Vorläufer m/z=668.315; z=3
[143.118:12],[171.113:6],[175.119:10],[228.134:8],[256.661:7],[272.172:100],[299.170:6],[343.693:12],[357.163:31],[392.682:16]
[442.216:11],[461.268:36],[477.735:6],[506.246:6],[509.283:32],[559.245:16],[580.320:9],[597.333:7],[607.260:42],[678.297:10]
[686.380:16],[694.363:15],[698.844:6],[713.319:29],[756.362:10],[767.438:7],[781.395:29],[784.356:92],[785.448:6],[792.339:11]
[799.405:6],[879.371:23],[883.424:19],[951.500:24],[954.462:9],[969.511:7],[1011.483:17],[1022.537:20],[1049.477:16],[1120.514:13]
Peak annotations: 143.118 (AV-CO internal), 171.113 (AV internal), 175.119 (y1), 228.134 (GAV internal), 272.172 (y2), 299.170 (GAVA internal), 461.268 (b2-H3PO4), 509.283 (y5-H3PO4), 559.245 (b2), 580.320 (y6-H3PO4), 607.260 (y5), 678.297 (y6), 686.380 (b5-H3PO4), 694.363 (y7-H3PO4), 713.319 (b4), 756.362 (a5), 781.395 (y8-H3PO4), 784.356 (b5), 785.448 (b6-H3PO4), 792.339 (y7), 879.371 (y8), 883.424 (b6), 951.500 (y10-H3PO4), 954.462 (b7), 1011.483 (b8), 1022.537 (y11-H3PO4), 1049.477 (y10), 1120.514 (y11)
Best candidate: [TMTpro]-SS[Phospho]PGAVAGLSNAPGT[Phospho]PR
Confidence in the match: probable
Runners-up: [TMTpro]-S[Phospho]SPGAVAGLSNAPGT[Phospho]PR, outside chance
These differ only in where the modification sits.
PTMs: a TMTpro tag on the N-terminus, phosphorylation on S2 and phosphorylation on T15
Chemical formula: C72[13C]7H134N22[15N]2O32P2
Calculated mass: 2001.9247 Da
Explained intensity: 84%
Backbone bonds with an ion: 12 of 16
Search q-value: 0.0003
Taxon: Homo sapiens
Observed mass: 2001.923 Da
Stretches of unproven order: S1-S2, P3-G4, P13-T15

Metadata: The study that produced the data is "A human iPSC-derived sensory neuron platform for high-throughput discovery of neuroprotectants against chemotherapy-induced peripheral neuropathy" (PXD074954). Source species: Homo sapiens. The sample: run type: fraction series; extract: Fe-NTA phosphopeptide enrichment; fraction: 9. Digest: trypsin. Spectra from Orbitrap Ascend, fragmentation method HCD.